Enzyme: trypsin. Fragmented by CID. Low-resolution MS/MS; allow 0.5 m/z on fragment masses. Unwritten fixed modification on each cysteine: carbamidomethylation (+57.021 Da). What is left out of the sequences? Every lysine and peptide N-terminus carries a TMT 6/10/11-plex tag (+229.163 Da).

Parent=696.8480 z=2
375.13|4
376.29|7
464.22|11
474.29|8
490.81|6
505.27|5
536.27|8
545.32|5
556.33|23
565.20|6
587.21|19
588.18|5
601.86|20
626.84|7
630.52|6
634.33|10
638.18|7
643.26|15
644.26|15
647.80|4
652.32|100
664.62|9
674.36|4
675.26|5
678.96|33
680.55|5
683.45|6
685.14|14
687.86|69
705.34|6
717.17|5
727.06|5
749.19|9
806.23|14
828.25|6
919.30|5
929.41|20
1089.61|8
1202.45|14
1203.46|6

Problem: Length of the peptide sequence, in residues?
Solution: 11 residues.

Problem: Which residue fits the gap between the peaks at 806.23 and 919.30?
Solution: Here the gap is 113.07, a match for leucine or isoleucine (L/I) with its residue mass of 113.08.

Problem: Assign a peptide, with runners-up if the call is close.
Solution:
  DELGPSTCLTA	99%

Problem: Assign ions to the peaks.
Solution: [(652.32, "y6"), (687.86, "p-H2O 2+"), (929.41, "b7"), (587.21, "b3"), (1202.45, "b9"), (806.23, "y8"), (464.22, "y4"), (634.33, "y6-H2O"), (749.19, "y7"), (1089.61, "b8"), (474.29, "b2"), (1203.46, "b9 iso1"), (828.25, "b6"), (565.20, "y5"), (919.30, "y9"), (588.18, "b3 iso1")]

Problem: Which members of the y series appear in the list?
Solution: y4, y5, y6, y7, y8 and y9.

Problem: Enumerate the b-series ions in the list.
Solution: b2, b3, b6, b7, b8 and b9.

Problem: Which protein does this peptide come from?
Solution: Cysteine-rich and transmembrane domain-containing protein 1 (CYSTM1, Q9H1C7), residues 72 to 82.